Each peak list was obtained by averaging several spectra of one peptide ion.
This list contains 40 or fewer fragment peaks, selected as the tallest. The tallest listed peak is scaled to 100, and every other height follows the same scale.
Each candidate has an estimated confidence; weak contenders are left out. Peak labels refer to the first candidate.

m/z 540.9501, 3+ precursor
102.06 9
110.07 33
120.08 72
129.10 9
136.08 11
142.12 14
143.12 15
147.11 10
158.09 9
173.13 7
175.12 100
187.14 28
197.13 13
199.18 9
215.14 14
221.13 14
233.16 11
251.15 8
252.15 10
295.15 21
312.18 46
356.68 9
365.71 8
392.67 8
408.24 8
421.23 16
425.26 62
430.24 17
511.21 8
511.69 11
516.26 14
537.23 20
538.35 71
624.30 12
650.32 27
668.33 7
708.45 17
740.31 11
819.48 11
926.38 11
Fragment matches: 175.12 y1 | 312.18 y2 | 425.26 y3 | 538.35 y4 | 708.45 y6 | 516.26 y9^2+ | 215.14 b2 | 158.09 y1-NH3 | 295.15 y2-NH3 | 408.24 y3-NH3 | 819.48 y7-H2O | 197.13 b2-H2O | 187.14 a2 | 251.15 int(LH) | 102.06 imm. E | 110.07 imm. H | 120.08 imm. F
Peptide matches:
- ITFIDGDEGILLHR plus a sodium ion in place of a proton (+21.982 Da), site not determined, probability 99%
Source protein: Citrate synthase (gltA, P0ABH7)
Taxon: Escherichia coli

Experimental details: Material from Escherichia coli was analysed. Spectra were acquired by HCD fragmentation.